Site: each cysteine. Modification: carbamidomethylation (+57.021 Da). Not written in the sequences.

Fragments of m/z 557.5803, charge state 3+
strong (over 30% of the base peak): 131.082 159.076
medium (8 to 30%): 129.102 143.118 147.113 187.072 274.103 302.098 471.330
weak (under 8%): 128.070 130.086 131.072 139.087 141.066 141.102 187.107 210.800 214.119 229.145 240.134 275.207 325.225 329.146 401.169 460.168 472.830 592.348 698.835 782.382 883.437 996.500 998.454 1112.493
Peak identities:
147.113,y1 +K
275.207,y2 +K
471.330,y4 +PV
782.382,y7 +GSS[+79.9663]
883.437,y8 +T
998.454,y9 +D
1112.493,y10 +N
159.076,b2 +SA
274.103,b3 +D
460.168,b5 +AD
129.102,y1-H2O
130.086,y1-NH3
141.066,b2-H2O
131.082,a2
187.072,internal AD
214.119,internal VN
302.098,internal DAD
325.225,internal PVK
329.146,internal DVN
401.169,internal DADV
First choice: SADADVNDTGSS[+79.9663]PVKK (favoured); else SADADVNDTGS[+79.9663]SPVKK (outside chance)
The peaks do not settle the modification site.
Observed mass: 1669.719 Da

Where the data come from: The sample comes from Caenorhabditis elegans. Proteolysis: trypsin. Setup: Q Exactive HF, HCD.